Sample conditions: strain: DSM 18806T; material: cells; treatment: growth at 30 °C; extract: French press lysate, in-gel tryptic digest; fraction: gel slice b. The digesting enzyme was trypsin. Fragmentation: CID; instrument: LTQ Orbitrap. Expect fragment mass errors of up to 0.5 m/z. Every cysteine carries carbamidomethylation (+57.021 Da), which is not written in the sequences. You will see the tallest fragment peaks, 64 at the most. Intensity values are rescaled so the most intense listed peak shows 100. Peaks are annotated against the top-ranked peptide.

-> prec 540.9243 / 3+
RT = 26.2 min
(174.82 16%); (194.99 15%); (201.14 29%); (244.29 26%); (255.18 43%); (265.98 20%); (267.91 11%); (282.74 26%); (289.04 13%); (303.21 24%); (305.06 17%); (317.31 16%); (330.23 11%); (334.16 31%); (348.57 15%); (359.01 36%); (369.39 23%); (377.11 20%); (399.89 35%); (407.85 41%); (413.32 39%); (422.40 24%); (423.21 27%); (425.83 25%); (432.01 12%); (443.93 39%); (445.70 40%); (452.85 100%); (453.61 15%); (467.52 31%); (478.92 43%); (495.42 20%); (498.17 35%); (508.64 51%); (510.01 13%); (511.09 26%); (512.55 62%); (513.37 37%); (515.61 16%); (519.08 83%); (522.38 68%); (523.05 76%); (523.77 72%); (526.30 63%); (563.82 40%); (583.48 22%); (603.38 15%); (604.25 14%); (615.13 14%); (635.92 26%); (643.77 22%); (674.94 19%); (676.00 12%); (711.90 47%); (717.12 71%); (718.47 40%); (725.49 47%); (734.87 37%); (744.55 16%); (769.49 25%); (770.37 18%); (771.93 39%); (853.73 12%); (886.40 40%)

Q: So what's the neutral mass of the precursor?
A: Using (m/z − 1.00728) × 3, the mass is 1619.751 Da.

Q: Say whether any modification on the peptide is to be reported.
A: No, none.

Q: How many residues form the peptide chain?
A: The peptide is 14 residues long.

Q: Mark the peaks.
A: 452.85 -> y8²⁺, 407.85 -> b7²⁺, 508.64 -> b9²⁺ +DS, 615.13 -> b11²⁺ +PD

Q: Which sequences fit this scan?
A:
1. YSHSEIPDSPDFVK - probable, 90%

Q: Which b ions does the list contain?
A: b7, b9 and b11.

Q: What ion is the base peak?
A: What appears at m/z 452.85 is y8²⁺, namely the last 8 residues (PDSPDFVK), charge 2+.

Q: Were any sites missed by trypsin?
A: It has none.

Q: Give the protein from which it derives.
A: Acetolactate synthase (C8U37_10844, A0A2T5IKX7), residues 493 to 506.